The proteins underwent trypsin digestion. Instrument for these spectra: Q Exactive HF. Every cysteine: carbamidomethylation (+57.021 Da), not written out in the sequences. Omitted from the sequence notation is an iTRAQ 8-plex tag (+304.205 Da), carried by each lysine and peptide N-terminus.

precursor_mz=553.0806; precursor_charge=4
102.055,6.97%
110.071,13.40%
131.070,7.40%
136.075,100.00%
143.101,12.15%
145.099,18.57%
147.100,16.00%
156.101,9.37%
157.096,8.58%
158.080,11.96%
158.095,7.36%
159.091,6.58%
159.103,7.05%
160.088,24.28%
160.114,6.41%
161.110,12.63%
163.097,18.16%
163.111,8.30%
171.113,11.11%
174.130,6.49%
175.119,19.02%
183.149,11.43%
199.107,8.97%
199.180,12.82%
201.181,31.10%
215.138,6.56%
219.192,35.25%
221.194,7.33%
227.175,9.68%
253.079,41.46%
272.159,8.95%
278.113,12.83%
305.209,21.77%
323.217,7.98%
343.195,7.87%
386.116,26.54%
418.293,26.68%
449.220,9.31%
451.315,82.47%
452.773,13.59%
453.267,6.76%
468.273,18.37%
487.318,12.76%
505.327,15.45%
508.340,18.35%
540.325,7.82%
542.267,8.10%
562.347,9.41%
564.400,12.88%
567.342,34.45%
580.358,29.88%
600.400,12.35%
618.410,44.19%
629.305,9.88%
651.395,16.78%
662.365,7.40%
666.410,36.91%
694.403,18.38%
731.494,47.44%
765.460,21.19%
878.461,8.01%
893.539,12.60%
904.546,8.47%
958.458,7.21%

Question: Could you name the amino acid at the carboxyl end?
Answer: That is lysine (K).

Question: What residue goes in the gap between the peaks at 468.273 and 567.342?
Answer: The gap comes to 99.069. The residue that fits is valine (V), residue mass 99.068.

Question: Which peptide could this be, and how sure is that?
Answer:
* YVVVAGITPTPLGEGK (almost certain)

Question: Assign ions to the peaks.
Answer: 451.315 = y1 +K, 508.340 = y2 +G, 694.403 = y4 +GE, 904.546 = y6 +PL, 452.773 = y6++, 468.273 = b1 +Y, 567.342 = b2 +V, 666.410 = b3 +V, 893.539 = b6 +VAG, 272.159 = internal GIT, 343.195 = internal AGIT, 102.055 = immonium E, 136.075 = immonium Y